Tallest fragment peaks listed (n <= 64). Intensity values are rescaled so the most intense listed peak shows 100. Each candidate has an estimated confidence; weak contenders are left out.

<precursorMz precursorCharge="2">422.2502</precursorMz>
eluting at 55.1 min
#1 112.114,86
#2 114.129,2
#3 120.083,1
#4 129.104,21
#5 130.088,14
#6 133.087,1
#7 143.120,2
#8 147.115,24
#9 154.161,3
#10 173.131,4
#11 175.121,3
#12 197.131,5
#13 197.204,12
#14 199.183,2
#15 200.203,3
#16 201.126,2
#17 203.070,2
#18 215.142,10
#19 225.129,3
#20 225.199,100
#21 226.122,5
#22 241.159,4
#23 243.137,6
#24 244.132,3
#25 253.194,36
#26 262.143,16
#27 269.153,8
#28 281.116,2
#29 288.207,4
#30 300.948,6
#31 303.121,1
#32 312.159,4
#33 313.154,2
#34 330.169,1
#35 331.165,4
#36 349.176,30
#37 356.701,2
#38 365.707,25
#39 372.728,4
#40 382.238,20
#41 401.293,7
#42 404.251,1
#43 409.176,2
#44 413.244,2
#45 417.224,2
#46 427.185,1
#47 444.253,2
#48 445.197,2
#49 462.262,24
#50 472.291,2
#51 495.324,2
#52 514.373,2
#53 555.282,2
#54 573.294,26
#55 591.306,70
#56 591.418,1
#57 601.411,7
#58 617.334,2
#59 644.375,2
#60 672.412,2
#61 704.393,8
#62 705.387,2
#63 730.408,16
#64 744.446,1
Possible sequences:
- [Delta:H(2)C(2)]-ILELSDK: 80%
Peak assignments: 112.114: a1; 129.104: y1-H2O; 130.088: y1-NH3; 147.115: y1; 173.131: LS-CO internal; 201.126: LS internal; 203.070: SD internal; 215.142: LE-CO internal; 225.199: a2; 243.137: LE internal; 244.132: y2-H2O; 253.194: b2; 262.143: y2; 312.159: ELS-H2O internal; 330.169: ELS internal; 331.165: y3-H2O; 349.176: y3; 382.238: b3; 413.244: precursor-H2O 2+; 444.253: y4-H2O; 445.197: ELSD internal; 462.262: y4; 495.324: b4; 573.294: y5-H2O; 591.306: y5; 704.393: y6

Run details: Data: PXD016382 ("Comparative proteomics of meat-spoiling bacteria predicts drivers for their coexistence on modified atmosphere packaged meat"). Conditions of this sample: material: bacterial cells; medium: meat simulation medium; time: exponential growth phase. The proteins had been digested by trypsin. Spectra were acquired by HCD fragmentation; the instrument was Q Exactive HF-X.